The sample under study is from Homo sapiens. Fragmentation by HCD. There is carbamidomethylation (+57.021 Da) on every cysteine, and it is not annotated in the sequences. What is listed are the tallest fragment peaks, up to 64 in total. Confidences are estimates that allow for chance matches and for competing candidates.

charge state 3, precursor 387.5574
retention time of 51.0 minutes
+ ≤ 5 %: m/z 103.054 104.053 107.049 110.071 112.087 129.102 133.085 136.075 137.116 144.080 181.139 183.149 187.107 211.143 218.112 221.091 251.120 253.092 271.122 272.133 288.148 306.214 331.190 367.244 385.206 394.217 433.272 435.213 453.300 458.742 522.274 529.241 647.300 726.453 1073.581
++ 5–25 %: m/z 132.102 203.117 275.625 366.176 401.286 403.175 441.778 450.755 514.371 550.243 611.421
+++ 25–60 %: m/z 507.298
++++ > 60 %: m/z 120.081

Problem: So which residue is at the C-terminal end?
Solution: Leucine or isoleucine (L/I).

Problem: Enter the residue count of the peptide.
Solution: Residue count: 9.

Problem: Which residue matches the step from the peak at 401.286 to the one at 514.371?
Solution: The distance between the peaks is 113.085, which fits the residue mass of leucine or isoleucine (L/I), 113.084.

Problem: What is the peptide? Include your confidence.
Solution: FMRDPIRIL
Posterior probability: 0.99

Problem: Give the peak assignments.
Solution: 120.081 = imm. F | 507.298 = y8^2 | 611.421 = y5 | 403.175 = int. MRD | 275.625 = b4^2 | 401.286 = y3 | 441.778 = y7^2 | 132.102 = y1 | 514.371 = y4 | 550.243 = b4 | 251.120 = a2 | 367.244 = int. PIR | 104.053 = imm. M | 218.112 = b3^2 | 272.133 = int. RD | 183.149 = int. PI-CO | 458.742 = b7^2 | 112.087 = imm. R-NH3 | 306.214 = y5^2 | 211.143 = int. PI | 647.300 = b5 | 288.148 = int. MR | 726.453 = y6 | 435.213 = b3

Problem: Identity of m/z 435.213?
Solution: Assignment for m/z 435.213: b3, i.e. the first 3 residues (FMR), charge 1+.

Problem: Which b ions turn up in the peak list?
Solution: b3, b4, b5 and b7.

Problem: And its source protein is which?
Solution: Eukaryotic initiation factor 4A-I (EIF4A1, P60842), residues 227 to 235 (shared; other genes: 1).

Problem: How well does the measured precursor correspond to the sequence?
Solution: Computed m/z 387.5585, giving -2.8 ppm error.